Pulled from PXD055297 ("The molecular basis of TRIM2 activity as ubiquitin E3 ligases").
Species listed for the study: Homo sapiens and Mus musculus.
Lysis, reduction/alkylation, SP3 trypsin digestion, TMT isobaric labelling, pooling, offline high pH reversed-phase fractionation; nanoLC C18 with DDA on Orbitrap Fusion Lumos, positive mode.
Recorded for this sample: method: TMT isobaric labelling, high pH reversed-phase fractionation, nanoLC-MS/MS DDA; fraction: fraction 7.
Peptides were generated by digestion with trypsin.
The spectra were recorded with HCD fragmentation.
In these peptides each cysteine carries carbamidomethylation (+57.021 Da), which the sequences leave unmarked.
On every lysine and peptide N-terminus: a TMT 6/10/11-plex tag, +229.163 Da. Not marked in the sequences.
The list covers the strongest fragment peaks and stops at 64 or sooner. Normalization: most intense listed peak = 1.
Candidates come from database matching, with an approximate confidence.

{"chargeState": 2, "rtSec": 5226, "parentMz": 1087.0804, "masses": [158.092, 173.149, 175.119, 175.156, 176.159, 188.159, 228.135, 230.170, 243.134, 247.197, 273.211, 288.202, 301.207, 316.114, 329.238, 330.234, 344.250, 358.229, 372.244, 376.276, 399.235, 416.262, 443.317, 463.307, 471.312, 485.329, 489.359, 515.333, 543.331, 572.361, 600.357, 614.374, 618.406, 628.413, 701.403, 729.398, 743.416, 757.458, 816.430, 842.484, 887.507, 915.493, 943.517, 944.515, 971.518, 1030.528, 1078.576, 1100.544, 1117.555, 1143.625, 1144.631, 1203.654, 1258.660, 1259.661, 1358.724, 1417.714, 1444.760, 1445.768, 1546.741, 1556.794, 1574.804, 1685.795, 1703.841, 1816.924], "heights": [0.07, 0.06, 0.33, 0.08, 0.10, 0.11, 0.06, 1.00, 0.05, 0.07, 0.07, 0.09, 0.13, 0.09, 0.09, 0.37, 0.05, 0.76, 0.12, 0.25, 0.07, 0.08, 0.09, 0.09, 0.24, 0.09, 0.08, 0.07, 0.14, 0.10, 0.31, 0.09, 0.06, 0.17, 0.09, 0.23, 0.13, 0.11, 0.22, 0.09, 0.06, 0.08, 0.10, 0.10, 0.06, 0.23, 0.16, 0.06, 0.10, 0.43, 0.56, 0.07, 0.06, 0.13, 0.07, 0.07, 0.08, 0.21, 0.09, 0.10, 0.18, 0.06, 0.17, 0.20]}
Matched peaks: 175.12: y1 | 288.20: y2 | 416.26: y3 | 515.33: y4 | 628.41: y5 | 757.46: y6 | 943.52: y8 | 1143.63: y10 | 1258.66: y11 | 1444.76: y13 | 358.23: b1 | 471.31: b2 | 600.36: b3 | 729.40: b4 | 816.43: b5 | 915.49: b6 | 1030.53: b7 | 1117.56: b8 | 158.09: y1-NH3 | 399.24: y3-NH3 | 1556.79: y14-NH3 | 330.23: a1 | 443.32: a2 | 572.36: a3 | 701.40: a4 | 887.51: a6 | 1078.58: p-NH3^2 | 228.14: internal VQ | 243.13: internal LE | 316.11: internal GEE | 230.17: cleaved tag | 944.52: y8 13C | 1144.63: y10 13C
Best match: QLEESVDSLGEELVQLR (99%)
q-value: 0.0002; From protein: Kinesin-1 heavy chain (Kif5b, Q61768); Position in protein: 659-675; Stretches of unproven order: G10-E11